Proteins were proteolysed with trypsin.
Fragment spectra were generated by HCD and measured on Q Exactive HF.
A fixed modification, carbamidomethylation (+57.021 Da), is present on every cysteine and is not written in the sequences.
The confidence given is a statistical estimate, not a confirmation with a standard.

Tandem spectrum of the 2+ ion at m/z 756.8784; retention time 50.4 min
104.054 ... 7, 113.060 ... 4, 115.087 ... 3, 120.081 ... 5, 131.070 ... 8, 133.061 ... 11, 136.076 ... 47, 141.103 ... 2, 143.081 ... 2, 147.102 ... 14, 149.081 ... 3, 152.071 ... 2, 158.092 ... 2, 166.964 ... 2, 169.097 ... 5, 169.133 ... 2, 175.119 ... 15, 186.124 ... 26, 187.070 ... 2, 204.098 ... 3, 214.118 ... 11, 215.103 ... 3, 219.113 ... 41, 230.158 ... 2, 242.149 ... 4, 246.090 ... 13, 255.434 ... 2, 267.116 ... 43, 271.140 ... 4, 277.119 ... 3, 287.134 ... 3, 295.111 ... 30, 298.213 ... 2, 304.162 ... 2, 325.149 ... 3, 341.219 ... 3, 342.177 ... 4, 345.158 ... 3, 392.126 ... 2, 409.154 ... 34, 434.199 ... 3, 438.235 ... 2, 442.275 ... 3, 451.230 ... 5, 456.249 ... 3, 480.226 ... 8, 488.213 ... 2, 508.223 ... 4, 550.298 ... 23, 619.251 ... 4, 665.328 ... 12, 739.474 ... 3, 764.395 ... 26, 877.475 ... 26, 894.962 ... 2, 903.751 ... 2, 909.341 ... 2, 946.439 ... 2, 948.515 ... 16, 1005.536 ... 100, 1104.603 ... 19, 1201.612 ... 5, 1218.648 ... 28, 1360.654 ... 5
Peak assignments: M immonium at 104.054, F immonium at 120.081, Y immonium at 136.076, y1-NH3 at 158.092, y1 at 175.119, int(NV-CO) at 186.124, int(NV) at 214.118, int(VD) at 215.103, int(GAI) at 242.149, int(MN) at 246.090, a2 at 267.116, int(NVG) at 271.140, int(FE) at 277.119, y2-NH3 at 287.134, b2 at 295.111, y2 at 304.162, int(VGAI) at 341.219, int(NVGA) at 342.177, int(MNV) at 345.158, b3-NH3 at 392.126, b3 at 409.154, y3-NH3 at 434.199, y3 at 451.230, a4 at 480.226, b4 at 508.223, y4 at 550.298, b6-NH3 at 619.251, y5 at 665.328, y6 at 764.395, y7 at 877.475, b9-NH3 at 946.439, y8 at 948.515, y9 at 1005.536, y10 at 1104.603, y11-NH3 at 1201.612, y11 at 1218.648
Suggested sequence: YMNVGAIVDVFER
Match probability: 99%
Mods: none | Chemical formula: C68H105N17O20S | Calculated mass: 1511.7442 Da | Intensity explained: 80% | Bonds covered: 11 of 12 | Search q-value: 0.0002 | Neutral mass: 1511.742 Da | Residues the ladder does not order: Y1-M2